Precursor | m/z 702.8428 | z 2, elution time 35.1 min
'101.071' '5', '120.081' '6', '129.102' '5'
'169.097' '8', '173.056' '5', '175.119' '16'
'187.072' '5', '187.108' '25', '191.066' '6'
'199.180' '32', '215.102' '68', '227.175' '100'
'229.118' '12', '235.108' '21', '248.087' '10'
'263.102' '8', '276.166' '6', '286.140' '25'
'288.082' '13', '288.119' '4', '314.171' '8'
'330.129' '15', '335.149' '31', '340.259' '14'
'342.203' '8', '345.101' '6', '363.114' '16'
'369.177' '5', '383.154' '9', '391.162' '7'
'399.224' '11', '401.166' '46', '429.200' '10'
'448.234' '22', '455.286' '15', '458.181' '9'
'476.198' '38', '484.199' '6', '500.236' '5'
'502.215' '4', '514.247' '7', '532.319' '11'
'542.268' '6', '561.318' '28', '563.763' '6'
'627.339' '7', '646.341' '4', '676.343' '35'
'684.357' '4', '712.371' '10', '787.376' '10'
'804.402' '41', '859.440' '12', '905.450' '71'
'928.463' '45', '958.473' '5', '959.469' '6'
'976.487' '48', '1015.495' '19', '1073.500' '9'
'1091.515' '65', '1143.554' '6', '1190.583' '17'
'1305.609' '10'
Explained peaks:
* 175.119 = y1
* 335.149 = y2
* 448.234 = y3
* 561.318 = y4
* 676.343 = y5
* 804.402 = y6
* 905.450 = y7
* 976.487 = y8
* 1091.515 = y9
* 1190.583 = y10
* 1305.609 = y11
* 215.102 = b2
* 314.171 = b3
* 429.200 = b4
* 500.236 = b5
* 787.376 = y6-NH3
* 958.473 = y8-H2O
* 959.469 = y8-NH3
* 1073.500 = y9-H2O
* 187.108 = a2
* 187.072 = int DA
* 199.180 = int LI-CO
* 227.175 = int LI
* 229.118 = int DL
* 286.140 = int VDA
* 288.119 = int DAT
* 330.129 = int DVD
* 342.203 = int DLI
* 401.166 = int DVDA
* 101.071 = Q immonium
Suggested sequence: VDVDATQDLIC[Carbamidomethyl]R (prob. 0.99)
PTMs: carbamidomethylation on C11; Chemical formula: C57H97N17O22S; Precursor mass error: -0.3 ppm; Order not shown by the fragments: none

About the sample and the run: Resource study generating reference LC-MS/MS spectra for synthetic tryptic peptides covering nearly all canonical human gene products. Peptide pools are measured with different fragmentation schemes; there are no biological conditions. Fragmentation type: HCD. Sample: chemically synthesised peptides.